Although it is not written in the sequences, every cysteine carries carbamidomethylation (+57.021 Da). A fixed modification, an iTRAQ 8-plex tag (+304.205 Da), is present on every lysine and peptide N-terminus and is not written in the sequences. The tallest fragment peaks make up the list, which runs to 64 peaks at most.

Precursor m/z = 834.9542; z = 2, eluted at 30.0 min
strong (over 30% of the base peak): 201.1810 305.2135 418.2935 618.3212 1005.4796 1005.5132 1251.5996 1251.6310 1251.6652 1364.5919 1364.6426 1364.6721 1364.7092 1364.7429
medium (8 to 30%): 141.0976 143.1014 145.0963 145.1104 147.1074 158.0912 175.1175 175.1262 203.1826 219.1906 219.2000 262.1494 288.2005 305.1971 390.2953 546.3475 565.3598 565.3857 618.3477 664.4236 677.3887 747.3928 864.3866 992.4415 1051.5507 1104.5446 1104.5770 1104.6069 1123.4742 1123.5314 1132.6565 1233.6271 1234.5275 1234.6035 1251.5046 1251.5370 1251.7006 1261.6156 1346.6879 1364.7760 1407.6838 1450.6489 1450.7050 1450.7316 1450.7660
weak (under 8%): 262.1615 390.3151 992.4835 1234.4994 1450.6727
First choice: IFVGSNATGTELR (0.90)
PTMs: only the fixed ones | Molecular formula: C66[13C]7H121N20[15N]O23 | Precursor mass error: -12.6 ppm | Intensity explained: 27% | Bond coverage: 6 of 12 | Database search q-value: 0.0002 | Protein match: Synaptotagmin (SYT2, A0ABI7Z839) | Protein positions: 451-463 | Protein's organism: Felis catus | Residues the ladder does not order: G4-N6, A7-E11
Ions assigned: {"y1-NH3": 158.0912, "y1": 175.1175, "y2": 288.2005, "a1": 390.2953, "b1": 418.2935, "b2": 565.3598, "b3": 664.4236, "y7": 747.3928, "y10": 1005.4796, "y11": 1104.5446, "y12-NH3": 1234.6035, "y12": 1251.6310}

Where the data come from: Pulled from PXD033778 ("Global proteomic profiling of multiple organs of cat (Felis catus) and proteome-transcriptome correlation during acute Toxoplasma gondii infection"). Material from Felis catus was analysed. Digest: trypsin. The measurements were made on TripleTOF 5600.